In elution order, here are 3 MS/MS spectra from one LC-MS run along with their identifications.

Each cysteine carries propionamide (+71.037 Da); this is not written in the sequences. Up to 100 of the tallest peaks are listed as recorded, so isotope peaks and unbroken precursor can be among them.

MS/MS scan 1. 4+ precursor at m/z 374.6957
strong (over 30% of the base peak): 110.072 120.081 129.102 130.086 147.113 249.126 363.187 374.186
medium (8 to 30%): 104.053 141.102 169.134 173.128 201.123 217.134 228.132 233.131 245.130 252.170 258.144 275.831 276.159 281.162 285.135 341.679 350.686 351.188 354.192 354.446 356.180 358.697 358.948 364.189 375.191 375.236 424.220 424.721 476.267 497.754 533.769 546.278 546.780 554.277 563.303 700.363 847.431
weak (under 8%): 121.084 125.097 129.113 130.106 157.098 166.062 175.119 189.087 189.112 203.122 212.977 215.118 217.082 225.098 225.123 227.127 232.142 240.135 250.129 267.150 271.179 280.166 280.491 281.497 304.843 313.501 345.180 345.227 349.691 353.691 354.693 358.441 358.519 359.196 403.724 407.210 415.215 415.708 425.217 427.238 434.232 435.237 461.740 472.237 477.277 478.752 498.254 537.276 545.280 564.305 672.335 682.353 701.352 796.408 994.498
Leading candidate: M(diox)IKPFFHSLSEK
Assignment confidence: strong, 85%
Not ruled out: nothing close
Theoretical neutral mass: 1494.7541 Da; Precursor error: -0.3 ppm; Share of listed intensity explained: 61%; Taxon: Bos taurus; Neutral mass: 1494.754 Da
Fragment annotation: 129.102 = y1-18, 110.072 = imm H, 120.081 = imm F, 363.187 = y3, 147.113 = y1, 249.126 = a2, 130.086 = y1-17, 563.303 = y5, 546.278 = y9^2+, 173.128 = SL-28 internal, 424.220 = y7^2+, 350.686 = y6^2+, 476.267 = y4, 700.363 = y6, 217.134 = PF-28 internal, 258.144 = y2-18, 285.135 = FH internal, 847.431 = y7, 245.130 = PF internal, 546.780 = y9^2+ isotope, 341.679 = y6-18^2+, 424.721 = y7^2+ isotope, 364.189 = y3 isotope, 104.053 = imm M, 201.123 = SL internal, 351.188 = y6^2+ isotope, 497.754 = y8^2+, 217.082 = SE internal, 189.087 = SE-28 internal, 225.098 = HS internal, 682.353 = y6-18, 537.276 = y9-18^2+, 250.129 = a2 isotope, 796.408 = b6, 130.106 = y1-18 isotope, 994.498 = y8, 121.084 = imm F isotope, 425.217 = HSLS internal, 415.215 = y7-18^2+, 345.180 = y3-18, 564.305 = y5 isotope, 415.708 = y7-17^2+, 498.254 = y8^2+ isotope

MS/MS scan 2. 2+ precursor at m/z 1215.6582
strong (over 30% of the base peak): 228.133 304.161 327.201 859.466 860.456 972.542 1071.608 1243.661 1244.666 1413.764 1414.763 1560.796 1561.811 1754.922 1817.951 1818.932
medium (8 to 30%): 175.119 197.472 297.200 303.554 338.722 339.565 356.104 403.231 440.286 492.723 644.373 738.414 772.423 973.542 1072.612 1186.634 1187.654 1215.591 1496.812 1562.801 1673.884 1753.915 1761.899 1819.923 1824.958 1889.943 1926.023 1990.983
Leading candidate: VQVLTAGSLM(ox)GLGDVISQQLVER isolated at M+1
Assignment confidence: very strong, 99%
Not ruled out: nothing close
Theoretical neutral mass: 2428.2996 Da; Share of listed intensity explained: 72%; Taxon: Bos taurus; Neutral mass: 2429.302 Da (M+1 peak)
Fragment annotation: 228.133 = b2, 1243.661 = b13, 859.466 = y7, 1413.764 = y13, 327.201 = b3, 1244.666 = b13 isotope, 304.161 = y2, 972.542 = y8, 1414.763 = y13 isotope, 1817.951 = y17, 1560.796 = y14, 1071.608 = y9, 1561.811 = y14 isotope, 175.119 = y1, 1186.634 = b12, 403.231 = y3, 772.423 = y6, 973.542 = y8 isotope, 644.373 = y5, 440.286 = b4, 1926.023 = y19-64, 1673.884 = y15, 738.414 = b8-18, 1072.612 = y9 isotope, 1562.801 = y14 2nd isotope

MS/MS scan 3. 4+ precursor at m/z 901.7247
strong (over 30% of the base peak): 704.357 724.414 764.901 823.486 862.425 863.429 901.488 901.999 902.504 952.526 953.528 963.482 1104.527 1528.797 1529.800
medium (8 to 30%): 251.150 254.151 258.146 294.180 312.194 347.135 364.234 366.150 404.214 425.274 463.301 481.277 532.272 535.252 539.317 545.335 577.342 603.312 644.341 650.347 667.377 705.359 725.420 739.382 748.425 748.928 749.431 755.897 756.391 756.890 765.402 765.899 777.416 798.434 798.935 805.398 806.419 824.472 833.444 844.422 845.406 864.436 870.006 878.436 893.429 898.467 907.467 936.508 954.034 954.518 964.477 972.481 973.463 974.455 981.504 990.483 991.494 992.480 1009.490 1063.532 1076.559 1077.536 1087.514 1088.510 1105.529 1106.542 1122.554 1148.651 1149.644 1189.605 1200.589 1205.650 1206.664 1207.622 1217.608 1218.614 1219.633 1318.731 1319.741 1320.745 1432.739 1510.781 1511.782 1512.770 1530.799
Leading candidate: LHLVNFVEPVGLNYSMFIPTLLNQGTTAQQEK isolated at M+2
Assignment confidence: strong, 95%
Not ruled out: nothing close
Theoretical neutral mass: 3600.8650 Da; Share of listed intensity explained: 69%; Taxon: Bos taurus; Neutral mass: 3602.870 Da (M+2 peak)
Fragment annotation: 862.425 = y8, 952.526 = b8, 1528.797 = y14, 1104.527 = y10, 953.528 = b8 isotope, 1529.800 = y14 isotope, 724.414 = b6, 863.429 = y8 isotope, 823.486 = b7, 764.901 = y14^2+, 704.357 = y6, 765.402 = y14^2+ isotope, 1217.608 = y11, 1105.529 = y10 isotope, 1148.651 = b10, 725.420 = b6 isotope, 1530.799 = y14 2nd isotope, 1087.514 = y10-17, 364.234 = b3, 973.463 = y9-17, 603.312 = y5, 1511.782 = y14-17, 294.180 = IPT-18 internal, 366.150 = SMF internal, 312.194 = IPT internal, 805.398 = y7, 1218.614 = y11 isotope, 756.391 = y14-17^2+, 251.150 = b2, 990.483 = y9, 1106.542 = y10 2nd isotope, 577.342 = b5, 254.151 = PVG internal, 898.467 = b16-18^2+, 532.272 = y4, 1200.589 = y11-17, 991.494 = y9 isotope, 864.436 = y8 2nd isotope, 404.214 = y3, 756.890 = y14-17^2+ isotope, 1149.644 = b10 isotope, 972.481 = y9-18, 845.406 = y8-17, 481.277 = PVGLN internal, 755.897 = y14-18^2+, 844.422 = y8-18, 463.301 = b4, 765.899 = y14^2+ 2nd isotope, 798.935 = b14^2+ isotope, 1088.510 = y10-17 isotope, 258.146 = y2-18, 798.434 = b14^2+, 644.341 = PVGLNY internal, 833.444 = b15-17^2+, 1510.781 = y14-18, 539.317 = PTLLN internal, 667.377 = PTLLNQ internal, 907.467 = b16^2+, 425.274 = IPTL internal, 705.359 = y6 isotope

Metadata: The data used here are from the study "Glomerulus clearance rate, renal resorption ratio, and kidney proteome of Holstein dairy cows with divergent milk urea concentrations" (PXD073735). Sample organism: Bos taurus. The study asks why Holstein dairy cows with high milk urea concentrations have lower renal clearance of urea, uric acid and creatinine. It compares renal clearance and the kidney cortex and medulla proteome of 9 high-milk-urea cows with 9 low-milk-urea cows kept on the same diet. Conditions of this sample: strain: German Holstein; material: kidney cortex and medulla; medium: total mixed ration, 15% crude protein. The proteins had been digested by trypsin. These spectra were measured on Q Exactive HF.